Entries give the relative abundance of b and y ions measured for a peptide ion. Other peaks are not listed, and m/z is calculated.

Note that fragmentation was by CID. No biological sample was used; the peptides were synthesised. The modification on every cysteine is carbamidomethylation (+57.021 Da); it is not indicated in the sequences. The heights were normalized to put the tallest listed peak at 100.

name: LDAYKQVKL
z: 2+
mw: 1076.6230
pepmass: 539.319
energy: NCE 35
mz: [229.118, 244.166, 260.197, 300.155, 359.265, 360.190, 389.745, 425.263, 463.219, 473.771, 482.777, 487.324, 591.314, 615.419, 719.372, 778.482, 818.441, 849.519, 946.536, 964.546]
intensity: [36, 2, 16, 20, 6, 6, 5, 86, 6, 86, 100, 14, 5, 20, 27, 17, 66, 22, 11, 5]
assignment: ["b2", "y4²⁺", "y2", "b3", "y3", "b6²⁺", "y6²⁺", "y7²⁺", "b4", "b8²⁺", "y8²⁺", "y4", "b5", "y5", "b6", "y6", "b7", "y7", "b8", "y8"]

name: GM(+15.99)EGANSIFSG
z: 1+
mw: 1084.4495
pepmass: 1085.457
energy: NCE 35
mz: [334.107, 462.165, 576.208, 624.299, 663.240, 695.336, 752.357, 776.324, 881.400, 923.393, 1010.425, 1028.435]
intensity: [6, 6, 56, 31, 25, 72, 33, 92, 22, 100, 92, 25]
assignment: ["b3", "b5", "b6", "y6", "b7", "y7", "y8", "b8", "y9", "b9", "b10", "y10"]

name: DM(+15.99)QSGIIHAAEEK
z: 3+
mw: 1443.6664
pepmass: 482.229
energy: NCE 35
mz: [147.113, 263.070, 276.155, 342.669, 391.128, 399.211, 405.198, 449.708, 455.753, 476.235, 520.745, 527.780, 535.182, 547.272, 585.266, 591.809, 648.266, 649.788, 665.327, 684.331, 761.350, 797.415]
intensity: [3, 34, 34, 25, 9, 26, 6, 65, 15, 28, 5, 100, 6, 22, 34, 97, 9, 12, 5, 17, 5, 6]
assignment: ["y1", "b2", "y2", "y6²⁺", "b3", "y7²⁺", "y3", "b8²⁺", "y8²⁺", "y4", "b10²⁺", "y10²⁺", "b5", "y5", "b11²⁺", "y11²⁺", "b6", "b12²⁺", "y12²⁺", "y6", "b7", "y7"]

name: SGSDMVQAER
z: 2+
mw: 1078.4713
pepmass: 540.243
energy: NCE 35
mz: [175.119, 232.093, 301.666, 304.162, 347.120, 367.187, 375.199, 424.700, 468.216, 478.160, 496.727, 503.257, 577.229, 602.326, 705.287, 733.366, 776.324, 848.393, 905.367, 935.425]
intensity: [8, 4, 1, 16, 13, 4, 43, 5, 24, 39, 16, 100, 35, 84, 18, 34, 7, 22, 12, 7]
assignment: ["y1", "b3", "y5²⁺", "y2", "b4", "y6²⁺", "y3", "y7²⁺", "y8²⁺", "b5", "y9²⁺", "y4", "b6", "y5", "b7", "y6", "b8", "y7", "b9", "y8"]

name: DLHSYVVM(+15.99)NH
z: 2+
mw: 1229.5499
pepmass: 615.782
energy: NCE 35
mz: [229.118, 270.120, 358.174, 366.177, 407.708, 417.155, 433.197, 453.209, 481.226, 501.727, 516.224, 538.247, 558.269, 715.341, 778.355, 814.409, 865.387, 961.445, 1002.446, 1075.488]
intensity: [2, 4, 5, 23, 2, 11, 2, 16, 3, 100, 28, 10, 53, 24, 26, 15, 54, 7, 4, 7]
assignment: ["b2", "y2", "b6²⁺", "b3", "b7²⁺", "y3", "y7²⁺", "b4", "b8²⁺", "y8²⁺", "y4", "b9²⁺", "y9²⁺", "b6", "y6", "b7", "y7", "b8", "y8", "b9"]

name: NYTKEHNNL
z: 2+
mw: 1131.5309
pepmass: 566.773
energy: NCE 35
mz: [246.145, 278.114, 360.188, 379.161, 428.220, 444.204, 497.247, 501.225, 507.256, 509.751, 626.289, 636.299, 754.384, 773.358, 855.432, 887.401]
intensity: [5, 43, 10, 15, 18, 20, 18, 98, 5, 58, 12, 8, 35, 22, 100, 15]
assignment: ["y2", "b2", "y3", "b3", "y7²⁺", "b7²⁺", "y4", "b8²⁺", "b4", "y8²⁺", "y5", "b5", "y6", "b6", "y7", "b7"]

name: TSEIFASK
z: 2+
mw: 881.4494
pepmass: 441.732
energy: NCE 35
mz: [147.113, 189.087, 226.629, 234.145, 283.171, 305.182, 318.130, 347.692, 391.208, 431.214, 452.250, 565.334, 578.282, 649.319, 694.377, 736.351, 781.409]
intensity: [2, 31, 1, 7, 2, 9, 12, 2, 6, 11, 29, 37, 3, 3, 100, 2, 11]
assignment: ["y1", "b2", "y4²⁺", "y2", "y5²⁺", "y3", "b3", "y6²⁺", "y7²⁺", "b4", "y4", "y5", "b5", "b6", "y6", "b7", "y7"]